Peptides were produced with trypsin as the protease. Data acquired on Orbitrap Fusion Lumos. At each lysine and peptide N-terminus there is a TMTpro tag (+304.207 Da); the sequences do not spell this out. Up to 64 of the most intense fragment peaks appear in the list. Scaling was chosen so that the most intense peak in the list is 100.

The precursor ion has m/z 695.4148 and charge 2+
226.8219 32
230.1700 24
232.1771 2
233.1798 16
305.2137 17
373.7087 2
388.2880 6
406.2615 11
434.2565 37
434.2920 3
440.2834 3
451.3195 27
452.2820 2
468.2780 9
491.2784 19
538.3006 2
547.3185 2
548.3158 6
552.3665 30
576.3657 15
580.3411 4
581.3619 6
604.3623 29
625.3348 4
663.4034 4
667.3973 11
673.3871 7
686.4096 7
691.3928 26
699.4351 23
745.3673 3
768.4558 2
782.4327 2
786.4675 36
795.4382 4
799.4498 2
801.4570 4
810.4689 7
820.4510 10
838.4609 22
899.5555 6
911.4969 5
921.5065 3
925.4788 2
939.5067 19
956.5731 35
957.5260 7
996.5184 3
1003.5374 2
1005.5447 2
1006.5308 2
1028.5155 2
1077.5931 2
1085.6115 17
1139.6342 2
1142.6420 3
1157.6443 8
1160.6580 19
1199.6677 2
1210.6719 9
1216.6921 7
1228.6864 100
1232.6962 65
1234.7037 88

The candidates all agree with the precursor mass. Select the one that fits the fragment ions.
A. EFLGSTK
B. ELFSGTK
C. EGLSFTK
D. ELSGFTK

C; EGLSFTK. Looking at matched b and y ions, we get 6 for A, 6 for B, 12 for C and 8 for D.

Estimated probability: 99%
Peak annotations:
mz,ion
434.2565,b1
786.4675,y4
956.5731,y6
552.3665,y2
604.3623,b3
451.3195,y1
691.3928,b4
699.4351,y3
838.4609,b5
491.2784,b2
939.5067,b6
305.2137,whole tag
576.3657,a3
406.2615,a1
820.4510,b5-H2O
810.4689,a5
686.4096,precursor-H2O²⁺
673.3871,b4-H2O
899.5555,y5
663.4034,a4
434.2920,y1-NH3
921.5065,b6-H2O
768.4558,y4-H2O